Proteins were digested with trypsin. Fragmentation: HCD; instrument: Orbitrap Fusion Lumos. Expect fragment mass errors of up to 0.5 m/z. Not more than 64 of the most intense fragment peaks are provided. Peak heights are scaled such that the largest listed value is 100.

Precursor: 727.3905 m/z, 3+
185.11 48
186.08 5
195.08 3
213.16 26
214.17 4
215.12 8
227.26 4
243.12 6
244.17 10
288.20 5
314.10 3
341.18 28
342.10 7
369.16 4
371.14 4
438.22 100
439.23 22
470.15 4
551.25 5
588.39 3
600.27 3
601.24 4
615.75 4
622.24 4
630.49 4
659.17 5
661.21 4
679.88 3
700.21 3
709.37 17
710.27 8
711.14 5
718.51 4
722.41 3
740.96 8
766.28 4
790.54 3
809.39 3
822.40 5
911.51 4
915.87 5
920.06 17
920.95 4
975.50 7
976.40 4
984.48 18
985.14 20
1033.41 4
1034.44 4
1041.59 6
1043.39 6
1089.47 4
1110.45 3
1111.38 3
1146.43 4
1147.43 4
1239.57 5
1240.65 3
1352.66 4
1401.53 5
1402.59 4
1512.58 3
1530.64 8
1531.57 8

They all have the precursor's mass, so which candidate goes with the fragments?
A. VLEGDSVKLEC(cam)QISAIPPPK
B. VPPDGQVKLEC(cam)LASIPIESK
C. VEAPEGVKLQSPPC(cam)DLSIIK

A, peptide VLEGDSVKLEC(cam)QISAIPPPK. Matched b and y ions by option: 19 for A, 1 for B and 1 for C.

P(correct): 99%
Peak labels: 244.17 = y2 | 341.18 = y3 | 438.22 = y4 | 551.25 = y5 | 622.24 = y6 | 709.37 = y7 | 822.40 = y8 | 1110.45 = y10 | 1239.57 = y11 | 1352.66 = y12 | 740.96 = y13++ | 790.54 = y14++ | 920.06 = y17++ | 984.48 = y18++ | 213.16 = b2 | 601.24 = b6 | 700.21 = b7 | 615.75 = b11++ | 679.88 = b12++ | 975.50 = y18-H2O++ | 195.08 = b2-H2O | 185.11 = a2 | 314.10 = a3 | 371.14 = a4 | 439.23 = y4 iso1 | 710.27 = y7 iso1 | 1240.65 = y11 iso1